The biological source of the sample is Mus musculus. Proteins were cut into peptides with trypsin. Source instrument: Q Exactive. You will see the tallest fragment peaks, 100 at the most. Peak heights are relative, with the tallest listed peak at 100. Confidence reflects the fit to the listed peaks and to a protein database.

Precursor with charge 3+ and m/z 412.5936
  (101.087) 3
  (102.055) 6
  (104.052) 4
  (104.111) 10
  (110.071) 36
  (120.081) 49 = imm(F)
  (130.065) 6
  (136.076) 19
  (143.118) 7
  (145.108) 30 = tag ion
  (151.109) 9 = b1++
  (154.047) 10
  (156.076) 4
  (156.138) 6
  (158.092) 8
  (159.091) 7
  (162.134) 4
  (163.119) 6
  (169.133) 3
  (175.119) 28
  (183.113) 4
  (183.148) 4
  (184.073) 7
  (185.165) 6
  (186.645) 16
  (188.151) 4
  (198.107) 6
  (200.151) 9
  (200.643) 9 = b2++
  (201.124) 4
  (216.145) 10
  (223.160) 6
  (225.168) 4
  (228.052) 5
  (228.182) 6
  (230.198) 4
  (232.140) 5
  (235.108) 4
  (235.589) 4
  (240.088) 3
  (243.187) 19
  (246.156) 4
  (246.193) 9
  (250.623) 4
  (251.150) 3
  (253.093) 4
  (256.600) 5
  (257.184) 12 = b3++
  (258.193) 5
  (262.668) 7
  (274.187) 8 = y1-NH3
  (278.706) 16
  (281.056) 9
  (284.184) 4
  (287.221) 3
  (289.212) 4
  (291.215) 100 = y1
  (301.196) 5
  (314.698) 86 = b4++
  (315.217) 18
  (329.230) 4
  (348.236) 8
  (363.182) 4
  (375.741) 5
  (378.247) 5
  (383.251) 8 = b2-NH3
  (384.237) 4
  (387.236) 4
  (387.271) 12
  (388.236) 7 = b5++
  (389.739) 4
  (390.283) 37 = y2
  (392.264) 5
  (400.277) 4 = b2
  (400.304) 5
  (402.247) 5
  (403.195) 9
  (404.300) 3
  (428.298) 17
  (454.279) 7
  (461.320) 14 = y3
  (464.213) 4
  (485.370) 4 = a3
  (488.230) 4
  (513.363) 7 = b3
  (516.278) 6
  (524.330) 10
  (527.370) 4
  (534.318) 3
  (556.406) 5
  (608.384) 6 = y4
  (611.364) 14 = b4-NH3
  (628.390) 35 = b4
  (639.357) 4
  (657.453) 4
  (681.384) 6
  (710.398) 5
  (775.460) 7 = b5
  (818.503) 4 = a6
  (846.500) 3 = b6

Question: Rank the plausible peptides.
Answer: [+144.1021]-RVIDFAVK[+144.1021]
Estimated confidence: high
Not ruled out: none

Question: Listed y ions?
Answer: y1, y2, y3 and y4.

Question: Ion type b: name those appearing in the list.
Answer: b1, b2, b3, b4, b5 and b6.